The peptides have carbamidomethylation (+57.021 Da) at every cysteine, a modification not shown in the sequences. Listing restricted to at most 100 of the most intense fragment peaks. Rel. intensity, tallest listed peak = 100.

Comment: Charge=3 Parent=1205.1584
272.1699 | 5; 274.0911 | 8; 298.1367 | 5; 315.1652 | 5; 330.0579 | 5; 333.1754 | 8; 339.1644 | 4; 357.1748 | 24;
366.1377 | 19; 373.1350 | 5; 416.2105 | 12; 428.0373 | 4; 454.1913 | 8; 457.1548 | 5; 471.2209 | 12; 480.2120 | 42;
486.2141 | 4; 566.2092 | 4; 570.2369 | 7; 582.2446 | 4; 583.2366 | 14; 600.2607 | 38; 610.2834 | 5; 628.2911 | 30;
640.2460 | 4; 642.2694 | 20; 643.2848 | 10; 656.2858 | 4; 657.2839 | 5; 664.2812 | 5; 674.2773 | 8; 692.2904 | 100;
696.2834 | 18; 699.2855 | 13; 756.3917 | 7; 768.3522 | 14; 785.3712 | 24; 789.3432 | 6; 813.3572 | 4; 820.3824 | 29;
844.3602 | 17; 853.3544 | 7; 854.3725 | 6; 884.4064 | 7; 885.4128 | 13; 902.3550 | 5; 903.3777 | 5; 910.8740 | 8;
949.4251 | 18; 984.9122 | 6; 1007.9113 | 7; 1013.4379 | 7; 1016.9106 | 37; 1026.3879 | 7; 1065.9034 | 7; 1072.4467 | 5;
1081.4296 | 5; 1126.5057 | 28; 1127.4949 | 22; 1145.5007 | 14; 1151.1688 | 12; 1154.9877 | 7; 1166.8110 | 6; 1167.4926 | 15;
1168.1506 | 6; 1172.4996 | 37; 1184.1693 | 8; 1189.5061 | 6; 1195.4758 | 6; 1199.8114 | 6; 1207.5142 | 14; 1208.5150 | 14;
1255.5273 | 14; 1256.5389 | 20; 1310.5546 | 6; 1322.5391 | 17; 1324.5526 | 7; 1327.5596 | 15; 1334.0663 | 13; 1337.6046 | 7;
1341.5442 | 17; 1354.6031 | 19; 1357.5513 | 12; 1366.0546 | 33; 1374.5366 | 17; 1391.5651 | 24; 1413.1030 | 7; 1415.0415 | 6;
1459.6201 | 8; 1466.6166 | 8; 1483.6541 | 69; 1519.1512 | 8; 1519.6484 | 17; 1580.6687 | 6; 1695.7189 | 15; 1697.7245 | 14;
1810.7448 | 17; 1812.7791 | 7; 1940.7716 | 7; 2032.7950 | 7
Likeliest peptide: NLENEGKPEDEVEPDDEGKS[Phospho]DEEEKPDM[Oxidation]EGK
Reliability: 99%
Mods: phosphorylation on S20 and oxidation on M28 | Monoisotopic mass: 3612.4458 Da | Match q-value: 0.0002 | Observed mass: 3612.453 Da
Fragment ions: y6 (692.2904); b13 (1483.6541); y4 (480.2120); b5 (600.2607); precursor-H3PO4³⁺ (1172.4996); y18-H3PO4²⁺ (1016.9106); y24-H3PO4²⁺ (1366.0546); y6-CH4SO (628.2911); y7 (820.3824); b10 (1126.5057); b7 (785.3712); b3 (357.1748); y12-H3PO4 (1391.5651); b11 13C (1256.5389); PDDEGK internal (642.2694); b12 (1354.6031); y8 (949.4251); y12-H3PO4²⁺ (696.2834); b16 (1810.7448); y11 (1322.5391); y13-H3PO4 (1519.6484); b15 (1695.7189); b5-NH3 (583.2366); y10 13C (1208.5150); b7-NH3 (768.3522); y10 (1207.5142); b11 (1255.5273); PEDEVE internal (699.2855); y4-CH4SO (416.2105); b4 (471.2209); y6-H2O (674.2773); y3 (333.1754); y16-H3PO4²⁺ (910.8740); b4-NH3 (454.1913); b13-NH3 (1466.6166); y18²⁺ (1065.9034); y15-H3PO4²⁺ (853.3544); b12-NH3 (1337.6046); PEDEV internal (570.2369); b21-H3PO4²⁺ (1154.9877); y18-H3PO4 (2032.7950); y7-CH4SO (756.3917); y24²⁺ (1415.0415); b21-NH3²⁺ (1195.4758); y10-H2O (1189.5061); y19-H3PO4²⁺ (1081.4296); b6 (657.2839); y3-H2O (315.1652); EPDD internal (457.1548); ENE internal (373.1350); y15²⁺ (902.3550); b6-NH3 (640.2460); b3-H2O (339.1644); b5-H2O (582.2446)

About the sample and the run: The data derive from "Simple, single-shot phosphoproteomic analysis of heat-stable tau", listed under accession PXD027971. Species listed for the study: Macaca mulatta and Rattus norvegicus. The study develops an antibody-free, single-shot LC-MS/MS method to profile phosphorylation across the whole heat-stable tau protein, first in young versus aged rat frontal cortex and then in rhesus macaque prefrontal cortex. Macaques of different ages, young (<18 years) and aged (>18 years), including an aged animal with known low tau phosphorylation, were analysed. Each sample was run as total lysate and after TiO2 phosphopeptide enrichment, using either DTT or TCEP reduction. Conditions of this sample: material: dorsolateral prefrontal cortex; time: 15.5 years of age; age group: young; extract: heat-stable fraction, TiO2 phosphopeptide enrichment. Enzymatic digestion was performed using trypsin. The mass spectrometer was Q Exactive.